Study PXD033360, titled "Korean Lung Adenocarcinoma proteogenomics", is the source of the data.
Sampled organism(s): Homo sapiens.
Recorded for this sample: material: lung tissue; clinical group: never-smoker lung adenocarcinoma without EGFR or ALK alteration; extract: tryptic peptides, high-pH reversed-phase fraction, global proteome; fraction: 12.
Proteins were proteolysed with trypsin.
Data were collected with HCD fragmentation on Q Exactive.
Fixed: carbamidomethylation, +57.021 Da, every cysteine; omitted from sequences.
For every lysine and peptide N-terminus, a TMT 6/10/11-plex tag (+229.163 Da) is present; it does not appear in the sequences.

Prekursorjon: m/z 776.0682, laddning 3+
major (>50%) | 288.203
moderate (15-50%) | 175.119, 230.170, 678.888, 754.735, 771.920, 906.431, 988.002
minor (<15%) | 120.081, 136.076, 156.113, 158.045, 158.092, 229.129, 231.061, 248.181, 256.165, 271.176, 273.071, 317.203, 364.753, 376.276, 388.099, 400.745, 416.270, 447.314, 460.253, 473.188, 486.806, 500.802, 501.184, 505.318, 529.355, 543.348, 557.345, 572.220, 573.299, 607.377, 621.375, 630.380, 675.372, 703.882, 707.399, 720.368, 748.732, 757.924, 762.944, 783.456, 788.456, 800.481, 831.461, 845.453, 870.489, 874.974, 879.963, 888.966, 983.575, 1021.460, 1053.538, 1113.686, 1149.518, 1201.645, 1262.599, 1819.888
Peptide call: SVIRDSLLQDGEFSM[+15.9949]DLR
Match confidence: 99%
Modifications: oxidation on M15; Chemical formula: C96[13C]4H165N26[15N]O34S; Theoretical neutral mass: 2325.1838 Da; Precursor mass error: -0.4 ppm; Source protein: Profilin-1 (PFN1, P07737); Protein positions: 72-89; Neutral mass: 2325.183 Da; Termini: one end was not made by the enzyme; Order not fixed by the main ion series: R4-D5, S6-L7, M15-D16
Interpreted peaks:
ion	m/z
immonium F	120.081
y1-NH3	158.092
y1	175.119
cleaved tag	230.170
y2-NH3	271.176
y2	288.203
b1	317.203
b5²⁺	400.745
b2	416.270
b7²⁺	500.802
b3	529.355
b8²⁺	557.345
y5-CH4SO	573.299
b9²⁺	621.375
b10²⁺	678.888
b11²⁺	707.399
y6-CH4SO	720.368
p-CH4SO³⁺	754.735
b12²⁺	771.920
b5-NH3	783.456
b5	800.481
b13²⁺	845.453
b6-NH3	870.489
b14-H2O²⁺	879.963
b14²⁺	888.966
y8-CH4SO	906.431
b7-NH3	983.575
y9-CH4SO	1021.460
b8	1113.686
y10-CH4SO	1149.518
y11-CH4SO	1262.599